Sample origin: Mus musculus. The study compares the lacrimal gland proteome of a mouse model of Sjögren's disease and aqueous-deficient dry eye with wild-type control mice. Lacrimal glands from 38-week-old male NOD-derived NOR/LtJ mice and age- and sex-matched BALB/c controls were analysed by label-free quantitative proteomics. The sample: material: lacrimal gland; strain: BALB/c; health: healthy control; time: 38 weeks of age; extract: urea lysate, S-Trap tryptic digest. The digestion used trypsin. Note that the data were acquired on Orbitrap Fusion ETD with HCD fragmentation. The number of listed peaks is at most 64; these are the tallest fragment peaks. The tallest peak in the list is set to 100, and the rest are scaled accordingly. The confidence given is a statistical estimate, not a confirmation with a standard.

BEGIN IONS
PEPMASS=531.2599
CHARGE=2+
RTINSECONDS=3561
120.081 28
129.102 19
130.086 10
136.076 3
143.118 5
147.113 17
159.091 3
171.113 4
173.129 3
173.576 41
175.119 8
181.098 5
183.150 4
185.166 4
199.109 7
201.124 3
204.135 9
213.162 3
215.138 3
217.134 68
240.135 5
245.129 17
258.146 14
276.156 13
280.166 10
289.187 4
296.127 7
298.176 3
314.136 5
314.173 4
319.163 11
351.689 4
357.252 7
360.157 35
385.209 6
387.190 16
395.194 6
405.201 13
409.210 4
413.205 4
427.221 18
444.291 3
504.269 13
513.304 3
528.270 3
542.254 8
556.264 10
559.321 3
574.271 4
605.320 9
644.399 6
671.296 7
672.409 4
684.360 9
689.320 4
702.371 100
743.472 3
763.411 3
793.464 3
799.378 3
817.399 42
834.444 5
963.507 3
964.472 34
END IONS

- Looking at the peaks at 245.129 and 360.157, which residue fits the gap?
  The gap amounts to 115.028; the matching residue is aspartate (D) at residue mass 115.027.

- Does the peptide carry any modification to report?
  No reportable modification.

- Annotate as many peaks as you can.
  147.113 -> y1 +K, 276.156 -> y2 +E, 405.201 -> y3 +E, 504.269 -> y4 +V, 605.320 -> y5 +T, 702.371 -> y6 +P, 351.689 -> y6(2+), 817.399 -> y7 +D, 964.472 -> y8 +F, 245.129 -> b2 +PF, 360.157 -> b3 +D, 129.102 -> y1-H2O, 130.086 -> y1-NH3, 258.146 -> y2-H2O, 387.190 -> y3-H2O, 684.360 -> y6-H2O, 217.134 -> a2, 171.113 -> PT-CO internal, 173.129 -> TV-CO internal, 181.098 -> PT-H2O internal, 199.109 -> PT internal, 201.124 -> TV internal, 280.166 -> PTV-H2O internal, 296.127 -> DPT-H2O internal, 298.176 -> PTV internal, 314.136 -> DPT internal, 413.205 -> DPTV internal, 427.221 -> PTVE internal, 556.264 -> PTVEE internal, 120.081 -> F immonium

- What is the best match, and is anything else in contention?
  1. PFDPTVEEK (confident)

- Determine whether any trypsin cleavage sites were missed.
  Missed sites: 0.